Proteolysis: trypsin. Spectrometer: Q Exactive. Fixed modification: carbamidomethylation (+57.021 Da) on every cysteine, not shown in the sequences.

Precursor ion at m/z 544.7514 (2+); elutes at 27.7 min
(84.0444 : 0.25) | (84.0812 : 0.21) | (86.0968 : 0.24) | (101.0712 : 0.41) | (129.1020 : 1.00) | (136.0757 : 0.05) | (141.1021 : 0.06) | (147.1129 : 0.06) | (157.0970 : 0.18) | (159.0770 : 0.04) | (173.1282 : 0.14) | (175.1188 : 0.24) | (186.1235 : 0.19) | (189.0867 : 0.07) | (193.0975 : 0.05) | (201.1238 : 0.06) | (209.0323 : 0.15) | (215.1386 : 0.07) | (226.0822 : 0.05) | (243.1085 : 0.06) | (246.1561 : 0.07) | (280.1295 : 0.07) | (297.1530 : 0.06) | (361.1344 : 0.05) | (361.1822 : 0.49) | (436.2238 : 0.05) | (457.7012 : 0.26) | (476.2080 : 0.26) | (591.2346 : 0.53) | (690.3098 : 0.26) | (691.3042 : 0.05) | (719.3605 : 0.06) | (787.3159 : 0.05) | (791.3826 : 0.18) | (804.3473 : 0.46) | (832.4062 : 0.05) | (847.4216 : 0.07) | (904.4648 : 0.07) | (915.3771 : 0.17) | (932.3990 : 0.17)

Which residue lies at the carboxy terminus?
Aspartate (D)

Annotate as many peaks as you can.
{"84.0444": "imm Q-NH3", "101.0712": "imm Q", "129.1020": "a2", "157.0970": "b2", "243.1085": "internal QN", "361.1822": "y3", "457.7012": "y8-H2O++", "476.2080": "y4", "591.2346": "y5", "690.3098": "y6", "787.3159": "y7-NH3", "804.3473": "y7", "915.3771": "y8-NH3", "932.3990": "y8"}

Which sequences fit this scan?
GVQNVDDARD (0.99)

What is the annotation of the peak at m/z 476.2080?
The peak at m/z 476.2080 comes from y4, that is, the last 4 residues (DARD), charge 1+.

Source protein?
L-lactate dehydrogenase (RAM_10735, A0A9R0NU08), residues 277 to 286.

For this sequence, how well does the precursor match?
Calculated m/z: 544.7520; error: -1.1 ppm.

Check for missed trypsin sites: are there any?
Cleavage did not occur after R9; the total is 1.